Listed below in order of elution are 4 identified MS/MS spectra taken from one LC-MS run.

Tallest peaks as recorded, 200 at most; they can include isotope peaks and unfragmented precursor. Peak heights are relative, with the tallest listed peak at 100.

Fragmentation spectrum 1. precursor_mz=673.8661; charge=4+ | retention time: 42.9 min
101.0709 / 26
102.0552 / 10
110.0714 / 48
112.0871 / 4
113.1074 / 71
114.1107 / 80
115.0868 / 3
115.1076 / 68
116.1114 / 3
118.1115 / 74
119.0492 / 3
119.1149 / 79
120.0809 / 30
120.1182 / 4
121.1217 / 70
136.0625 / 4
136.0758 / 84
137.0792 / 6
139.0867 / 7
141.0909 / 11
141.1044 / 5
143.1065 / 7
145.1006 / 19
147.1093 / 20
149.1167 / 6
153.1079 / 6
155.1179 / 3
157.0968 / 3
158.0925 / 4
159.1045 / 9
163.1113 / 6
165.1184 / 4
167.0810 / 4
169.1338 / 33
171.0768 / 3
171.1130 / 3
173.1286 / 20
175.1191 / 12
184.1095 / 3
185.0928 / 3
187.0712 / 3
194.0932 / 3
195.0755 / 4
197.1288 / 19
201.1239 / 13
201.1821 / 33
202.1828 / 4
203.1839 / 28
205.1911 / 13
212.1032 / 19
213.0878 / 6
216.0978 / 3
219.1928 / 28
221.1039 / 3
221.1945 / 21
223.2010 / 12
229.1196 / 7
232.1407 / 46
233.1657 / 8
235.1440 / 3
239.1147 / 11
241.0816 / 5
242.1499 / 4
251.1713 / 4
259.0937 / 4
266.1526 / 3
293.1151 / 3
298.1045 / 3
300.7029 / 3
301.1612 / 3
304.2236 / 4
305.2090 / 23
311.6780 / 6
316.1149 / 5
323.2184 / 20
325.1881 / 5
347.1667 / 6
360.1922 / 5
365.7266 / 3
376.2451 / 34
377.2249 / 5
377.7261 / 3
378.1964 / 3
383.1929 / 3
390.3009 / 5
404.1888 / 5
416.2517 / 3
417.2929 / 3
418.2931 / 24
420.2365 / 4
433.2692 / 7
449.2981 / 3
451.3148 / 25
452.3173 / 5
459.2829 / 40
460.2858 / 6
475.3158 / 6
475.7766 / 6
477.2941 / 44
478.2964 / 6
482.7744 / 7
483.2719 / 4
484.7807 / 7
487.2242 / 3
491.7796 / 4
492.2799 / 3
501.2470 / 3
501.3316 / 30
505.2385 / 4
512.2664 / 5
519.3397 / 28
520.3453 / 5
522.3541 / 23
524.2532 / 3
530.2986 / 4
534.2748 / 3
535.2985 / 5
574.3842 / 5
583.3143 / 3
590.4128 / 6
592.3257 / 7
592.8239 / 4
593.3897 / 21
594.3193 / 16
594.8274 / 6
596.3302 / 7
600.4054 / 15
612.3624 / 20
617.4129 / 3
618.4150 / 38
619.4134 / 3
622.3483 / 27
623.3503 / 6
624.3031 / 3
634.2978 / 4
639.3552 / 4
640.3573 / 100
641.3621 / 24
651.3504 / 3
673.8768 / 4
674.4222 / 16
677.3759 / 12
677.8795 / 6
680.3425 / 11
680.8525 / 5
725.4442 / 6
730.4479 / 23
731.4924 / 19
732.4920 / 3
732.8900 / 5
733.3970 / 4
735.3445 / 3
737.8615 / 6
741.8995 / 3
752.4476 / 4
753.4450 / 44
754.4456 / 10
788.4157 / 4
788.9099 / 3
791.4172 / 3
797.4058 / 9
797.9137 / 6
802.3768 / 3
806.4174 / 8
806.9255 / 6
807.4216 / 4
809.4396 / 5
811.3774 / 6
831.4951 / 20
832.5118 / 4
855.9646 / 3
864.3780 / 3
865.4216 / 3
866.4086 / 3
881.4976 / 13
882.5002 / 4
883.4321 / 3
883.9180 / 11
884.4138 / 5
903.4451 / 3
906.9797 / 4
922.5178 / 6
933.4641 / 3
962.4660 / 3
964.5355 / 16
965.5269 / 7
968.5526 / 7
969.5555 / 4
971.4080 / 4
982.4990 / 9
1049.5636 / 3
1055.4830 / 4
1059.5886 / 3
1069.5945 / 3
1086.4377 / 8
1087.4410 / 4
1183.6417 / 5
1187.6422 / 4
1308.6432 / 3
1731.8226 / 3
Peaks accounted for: y1 451.3148 | y2 522.3541 | y3 593.3897 | y4 730.4479 | y4^2+ 365.7266 | y5 831.4951 | y5^2+ 416.2517 | y6 968.5526 | y6^2+ 484.7807 | y7 1069.5945 | y7^2+ 535.2985 | y8 1183.6417 | y8^2+ 592.3257 | y10^2+ 677.3759 | y11^2+ 741.8995 | y12^2+ 806.4174 | b1 376.2451 | b2 477.2941 | b3 640.3573 | b4 753.4450 | b5 881.4976 | y6-18^2+ 475.7766 | y8-18^2+ 583.3143 | y11-18^2+ 732.8900 | y12-18^2+ 797.4058 | b2-18 459.2829 | b3-18 622.3483 | b6-18 964.5355 | b6-17 965.5269 | a2 449.2981 | a3 612.3624 | a4 725.4442 | int GI 171.1130 | int TV-28 173.1286 | int EG 187.0712 | int TV 201.1239 | int NT 216.0978 | int TH-18 221.1039 | int TH 239.1147 | int IQ 242.1499 | int EEG-18 298.1045 | int EEG 316.1149 | imm(Q) 101.0709 | imm(E) 102.0552 | imm(H) 110.0714 | imm(Y) 136.0758 | tag ion 305.2090 | reporter ion 113.1074 | reporter ion 114.1107 | reporter ion 115.1076 | reporter ion 116.1114 | reporter ion 118.1115 | reporter ion 119.1149 | reporter ion 120.1182 | reporter ion 121.1217 | imm(Y) isotope 137.0792 | y1 isotope 452.3173 | b2-18 isotope 460.2858 | b2 isotope 478.2964 | y8^2+ isotope 592.8239 | b3-18 isotope 623.3503 | b3 isotope 641.3621 | y10^2+ isotope 677.8795 | y11-18^2+ isotope 733.3970 | b4 isotope 754.4456 | y12-18^2+ isotope 797.9137 | y12^2+ isotope 806.9255 | y12^2+ 2nd isotope 807.4216 | b5 isotope 882.5002 | y6 isotope 969.5555
Call: (+304.21)-ATYIQTVEEGINTHTHAAK(+304.21) (confidence 0.99)

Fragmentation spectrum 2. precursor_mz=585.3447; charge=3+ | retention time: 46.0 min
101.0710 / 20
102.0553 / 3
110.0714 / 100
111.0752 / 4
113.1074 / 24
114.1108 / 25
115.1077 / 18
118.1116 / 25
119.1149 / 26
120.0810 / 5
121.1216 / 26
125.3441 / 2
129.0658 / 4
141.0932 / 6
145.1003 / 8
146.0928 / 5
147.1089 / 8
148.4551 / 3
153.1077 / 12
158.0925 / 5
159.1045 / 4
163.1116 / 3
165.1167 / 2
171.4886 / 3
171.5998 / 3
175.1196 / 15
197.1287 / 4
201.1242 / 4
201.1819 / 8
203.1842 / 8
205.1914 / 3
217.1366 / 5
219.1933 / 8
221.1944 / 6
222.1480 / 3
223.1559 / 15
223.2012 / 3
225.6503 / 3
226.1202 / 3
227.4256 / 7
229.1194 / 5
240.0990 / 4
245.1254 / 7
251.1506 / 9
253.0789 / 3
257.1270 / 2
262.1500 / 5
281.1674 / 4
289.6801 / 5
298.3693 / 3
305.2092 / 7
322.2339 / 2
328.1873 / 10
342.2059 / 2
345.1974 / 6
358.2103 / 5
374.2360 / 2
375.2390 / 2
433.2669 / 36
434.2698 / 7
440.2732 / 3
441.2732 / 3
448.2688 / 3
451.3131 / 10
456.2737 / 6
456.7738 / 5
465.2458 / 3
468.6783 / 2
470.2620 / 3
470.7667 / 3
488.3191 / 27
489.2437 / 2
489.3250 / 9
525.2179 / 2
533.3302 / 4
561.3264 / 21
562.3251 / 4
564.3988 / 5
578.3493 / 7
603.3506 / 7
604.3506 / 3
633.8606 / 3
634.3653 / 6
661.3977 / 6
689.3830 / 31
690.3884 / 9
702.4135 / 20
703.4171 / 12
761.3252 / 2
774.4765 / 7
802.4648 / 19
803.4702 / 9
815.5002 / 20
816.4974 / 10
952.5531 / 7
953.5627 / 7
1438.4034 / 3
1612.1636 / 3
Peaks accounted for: y1 175.1196 | y2 262.1500 | y3 375.2390 | y4 488.3191 | y5 603.3506 | y6 702.4135 | y7 815.5002 | y8 952.5531 | y9^2+ 533.3302 | b1 433.2669 | b2 561.3264 | b3 689.3830 | b4 802.4648 | b5^2+ 470.2620 | b8^2+ 633.8606 | y1-17 158.0925 | y2-17 245.1254 | y3-17 358.2103 | a3 661.3977 | a4 774.4765 | int LS 201.1242 | int LH-28 223.1559 | int DL 229.1194 | int LH 251.1506 | int IVD 328.1873 | int IVDL 441.2732 | int HIVD 465.2458 | imm(Q) 101.0710 | imm(H) 110.0714 | reporter ion 113.1074 | reporter ion 114.1108 | reporter ion 115.1077 | reporter ion 118.1116 | reporter ion 119.1149 | reporter ion 121.1216 | imm(H) isotope 111.0752 | b1 isotope 434.2698 | b5^2+ isotope 470.7667 | y4 isotope 489.3250 | b2 isotope 562.3251 | y5 isotope 604.3506 | b3 isotope 690.3884 | y6 isotope 703.4171 | b4 isotope 803.4702 | y7 isotope 816.4974 | y8 isotope 953.5627
Call: (+304.21)-QQQLHIVDLLSR (confidence 0.99)

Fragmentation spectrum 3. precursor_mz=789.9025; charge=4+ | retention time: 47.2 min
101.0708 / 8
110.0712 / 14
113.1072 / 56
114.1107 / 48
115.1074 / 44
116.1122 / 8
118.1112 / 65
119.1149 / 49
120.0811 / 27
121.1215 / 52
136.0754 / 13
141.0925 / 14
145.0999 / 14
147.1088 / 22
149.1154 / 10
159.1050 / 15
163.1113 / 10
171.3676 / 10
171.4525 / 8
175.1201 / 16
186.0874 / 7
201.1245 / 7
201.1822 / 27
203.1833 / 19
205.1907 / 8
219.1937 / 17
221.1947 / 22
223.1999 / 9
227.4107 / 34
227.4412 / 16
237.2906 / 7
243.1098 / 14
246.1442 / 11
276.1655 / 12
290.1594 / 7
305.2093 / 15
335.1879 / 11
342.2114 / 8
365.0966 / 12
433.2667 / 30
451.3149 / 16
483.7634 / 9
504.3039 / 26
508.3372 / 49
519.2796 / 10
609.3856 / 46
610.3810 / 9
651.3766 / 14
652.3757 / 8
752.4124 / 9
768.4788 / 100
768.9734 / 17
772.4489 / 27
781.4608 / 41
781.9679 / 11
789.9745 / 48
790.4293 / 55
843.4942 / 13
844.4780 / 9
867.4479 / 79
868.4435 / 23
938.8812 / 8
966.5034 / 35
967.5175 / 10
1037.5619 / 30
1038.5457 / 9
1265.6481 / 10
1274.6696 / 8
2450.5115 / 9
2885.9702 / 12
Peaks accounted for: y1 451.3149 | y2 508.3372 | y3 609.3856 | y4 772.4489 | y5 843.4942 | b1 433.2667 | b2 504.3039 | b3 651.3766 | b4 752.4124 | b5 867.4479 | b6 966.5034 | b7 1037.5619 | b10-17 1265.6481 | int GQG 243.1098 | imm(Q) 101.0708 | imm(Y) 136.0754 | tag ion 305.2093 | reporter ion 113.1072 | reporter ion 114.1107 | reporter ion 115.1074 | reporter ion 116.1122 | reporter ion 118.1112 | reporter ion 119.1149 | reporter ion 121.1215 | b3 isotope 652.3757 | b5 isotope 868.4435
Call: (+304.21)-QAFTDVATGSLGQGLGAAC(+57.02)GM(+15.99)AYTGK(+304.21) (confidence 0.90)

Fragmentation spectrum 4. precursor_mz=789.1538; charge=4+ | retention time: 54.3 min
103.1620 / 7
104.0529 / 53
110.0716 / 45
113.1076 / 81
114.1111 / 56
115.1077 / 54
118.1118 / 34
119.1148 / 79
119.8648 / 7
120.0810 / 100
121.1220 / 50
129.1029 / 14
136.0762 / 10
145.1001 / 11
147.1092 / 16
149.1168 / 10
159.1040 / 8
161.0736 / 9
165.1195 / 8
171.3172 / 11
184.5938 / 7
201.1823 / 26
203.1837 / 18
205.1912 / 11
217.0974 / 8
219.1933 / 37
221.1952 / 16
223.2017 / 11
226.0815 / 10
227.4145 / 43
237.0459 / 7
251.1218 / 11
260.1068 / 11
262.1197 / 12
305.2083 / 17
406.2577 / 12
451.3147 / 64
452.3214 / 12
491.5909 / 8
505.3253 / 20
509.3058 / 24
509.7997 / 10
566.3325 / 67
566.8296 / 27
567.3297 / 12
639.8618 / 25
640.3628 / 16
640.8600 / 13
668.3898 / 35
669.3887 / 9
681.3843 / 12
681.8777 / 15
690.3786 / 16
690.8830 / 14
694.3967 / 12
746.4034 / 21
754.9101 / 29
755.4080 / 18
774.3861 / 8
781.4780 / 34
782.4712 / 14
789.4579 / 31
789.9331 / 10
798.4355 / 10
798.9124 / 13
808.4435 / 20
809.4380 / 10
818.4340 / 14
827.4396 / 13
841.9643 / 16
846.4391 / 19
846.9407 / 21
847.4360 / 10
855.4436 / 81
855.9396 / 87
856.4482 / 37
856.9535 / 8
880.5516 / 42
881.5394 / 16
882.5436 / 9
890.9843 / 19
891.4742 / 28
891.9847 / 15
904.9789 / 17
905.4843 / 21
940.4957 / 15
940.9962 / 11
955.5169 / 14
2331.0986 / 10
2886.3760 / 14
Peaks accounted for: y1 451.3147 | y3 694.3967 | y4 808.4435 | y5 955.5169 | b1 406.2577 | b2 505.3253 | b3 668.3898 | b4 781.4780 | b5 880.5516 | b6^2+ 509.3058 | b7^2+ 566.3325 | b8^2+ 639.8618 | b9^2+ 690.3786 | b10^2+ 754.9101 | b11^2+ 798.4355 | b13^2+ 855.4436 | b14^2+ 904.9789 | b15^2+ 940.4957 | b9-18^2+ 681.3843 | b9-17^2+ 681.8777 | b10-17^2+ 746.4034 | b12-17^2+ 818.4340 | b13-18^2+ 846.4391 | int AMG 260.1068 | int NF 262.1197 | imm(M) 104.0529 | imm(H) 110.0716 | imm(Y) 136.0762 | reporter ion 113.1076 | reporter ion 114.1111 | reporter ion 115.1077 | reporter ion 118.1118 | reporter ion 119.1148 | reporter ion 121.1220 | y1 isotope 452.3214 | b7^2+ isotope 566.8296 | b7^2+ 2nd isotope 567.3297 | b8^2+ isotope 640.3628 | b8^2+ 2nd isotope 640.8600 | b3 isotope 669.3887 | b9^2+ isotope 690.8830 | b10^2+ isotope 755.4080 | b13-18^2+ isotope 846.9407 | b13-18^2+ 2nd isotope 847.4360 | b13^2+ isotope 855.9396 | b13^2+ 2nd isotope 856.4482 | b13^2+ 3rd isotope 856.9535 | b14^2+ isotope 905.4843 | b15^2+ isotope 940.9962
Call: (+304.21)-TVYLVHNFTESGGVAMGMFNQDK(+304.21) (confidence 0.99)

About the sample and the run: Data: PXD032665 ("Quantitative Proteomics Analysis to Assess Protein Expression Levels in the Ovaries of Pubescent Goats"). The sample was taken from Capra hircus. Recorded for this sample: strain: Anhui white goat; material: ovary; itraq mix: prepubertal and pubertal ovaries. Peptides were generated by digestion with trypsin. Mass spectrometer: Q Exactive HF.